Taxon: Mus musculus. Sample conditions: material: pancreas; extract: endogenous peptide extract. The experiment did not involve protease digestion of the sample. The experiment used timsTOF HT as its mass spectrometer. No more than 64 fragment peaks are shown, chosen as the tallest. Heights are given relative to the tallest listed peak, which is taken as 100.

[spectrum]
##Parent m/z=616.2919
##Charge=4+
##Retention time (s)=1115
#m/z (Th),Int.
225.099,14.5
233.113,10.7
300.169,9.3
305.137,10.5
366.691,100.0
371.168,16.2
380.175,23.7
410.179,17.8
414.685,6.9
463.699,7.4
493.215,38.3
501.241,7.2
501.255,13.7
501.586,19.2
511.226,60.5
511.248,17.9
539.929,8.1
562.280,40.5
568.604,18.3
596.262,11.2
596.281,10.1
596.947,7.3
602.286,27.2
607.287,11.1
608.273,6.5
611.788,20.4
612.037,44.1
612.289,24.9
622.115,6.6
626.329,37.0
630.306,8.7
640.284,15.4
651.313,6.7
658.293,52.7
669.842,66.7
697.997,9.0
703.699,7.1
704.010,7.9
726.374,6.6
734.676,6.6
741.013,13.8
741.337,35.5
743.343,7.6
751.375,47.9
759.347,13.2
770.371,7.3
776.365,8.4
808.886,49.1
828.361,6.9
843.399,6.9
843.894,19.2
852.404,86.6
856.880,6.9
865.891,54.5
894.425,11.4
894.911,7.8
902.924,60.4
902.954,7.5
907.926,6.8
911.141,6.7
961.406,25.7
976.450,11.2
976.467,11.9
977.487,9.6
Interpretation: HSQGTFTSDYSKYLDSRRAQD (confident)
PTMs: none | Formula: C104H156N32O38 | Theoretical neutral mass: 2461.1258 Da | Backbone bonds with an ion: 12 of 20 | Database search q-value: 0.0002 | Organism: Mus musculus | Precursor neutral mass: 2461.138 Da | Stretches of unproven order: H1-S2, Y13-D15, S16-D21
Peaks accounted for: y6^2 = 366.691, y9^2 = 562.280, y10^2 = 626.329, y11^2 = 669.842, y12^2 = 751.375, y12^3 = 501.255, y13^2 = 808.886, y14^2 = 852.404, y14^3 = 568.604, y15^2 = 902.924, y15^3 = 602.286, y16^2 = 976.467, y16^3 = 651.313, y18^3 = 704.010, b2 = 225.099, b4 = 410.179, b5 = 511.226, b6 = 658.293, b7 = 759.347, b7^2 = 380.175, b9 = 961.406, b15^2 = 865.891, y14-H2O^2 = 843.399, y14-NH3^2 = 843.894, y15-NH3^2 = 894.425, b5-H2O = 493.215, b6-H2O = 640.284, b7-H2O = 741.337, b7-H2O^2 = 371.168, b8-H2O = 828.361, b8-H2O^2 = 414.685, b15-H2O^2 = 856.880, parent-H2O^4 = 611.788, parent-NH3^4 = 612.037, y12^3 13C = 501.586, parent-NH3^4 13C = 612.289